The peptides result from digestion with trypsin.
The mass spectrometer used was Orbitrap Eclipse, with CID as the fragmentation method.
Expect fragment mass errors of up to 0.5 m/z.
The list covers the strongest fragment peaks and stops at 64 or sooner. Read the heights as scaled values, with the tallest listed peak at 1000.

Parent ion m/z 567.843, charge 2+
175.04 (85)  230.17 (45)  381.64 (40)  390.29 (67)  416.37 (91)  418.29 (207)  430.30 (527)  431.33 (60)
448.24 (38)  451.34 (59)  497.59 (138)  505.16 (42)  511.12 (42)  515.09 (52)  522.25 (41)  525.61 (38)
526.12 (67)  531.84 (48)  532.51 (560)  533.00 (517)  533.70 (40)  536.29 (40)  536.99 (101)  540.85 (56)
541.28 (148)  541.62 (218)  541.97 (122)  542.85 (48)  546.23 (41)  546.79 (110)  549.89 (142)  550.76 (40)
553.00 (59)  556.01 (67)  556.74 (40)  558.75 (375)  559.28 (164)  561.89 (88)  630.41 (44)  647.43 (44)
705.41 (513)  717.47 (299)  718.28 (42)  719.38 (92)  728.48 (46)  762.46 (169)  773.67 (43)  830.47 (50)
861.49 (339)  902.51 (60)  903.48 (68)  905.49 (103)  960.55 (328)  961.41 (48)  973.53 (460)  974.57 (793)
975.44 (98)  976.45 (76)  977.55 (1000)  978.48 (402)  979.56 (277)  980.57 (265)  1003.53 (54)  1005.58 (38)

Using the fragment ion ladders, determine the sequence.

The precursor appears at m/z 567.843 with charge 2+; its neutral mass is 1133.671 Da.

y series, C-terminal end first, starting from the mass of water plus a proton (19.018):
y1 175.04: +156.02 = R
y ion 430.30: +255.26 = possibly R + V
y ion 559.28: +128.98 = E
y ion 630.41: +71.13 = A
y ion 717.47: +87.06 = S
What is left from the last y ion to MH+: 417.21 = L/I with the terminal +304.21

b series, read from the N-terminus, starting from a proton (1.007):
b1 418.29: +417.28 = L/I with the terminal +304.21
b ion 705.41: +287.12 = possibly M + R, or T + W
b ion 762.46: +57.05 = G
b ion 861.49: +99.03 = V
b ion 960.55: +99.06 = V
From the final b ion to the full peptide (MH+, water subtracted): 156.12 = R

Match: (tmtpro)-LSAEGVVR, calculated mass 1133.673 Da. The mass differences alone cannot distinguish L from I.

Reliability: 0.99
Assigned peaks: 430.30 y4, 705.41 b4, 558.75 parent-H2O++, 861.49 b6, 960.55 b7, 717.47 y7, 418.29 b1, 762.46 b5, 559.28 y5, 541.28 y5-H2O, 175.04 y1, 390.29 a1, 431.33 y4 isotope, 961.41 b7 isotope, 630.41 y6, 718.28 y7 isotope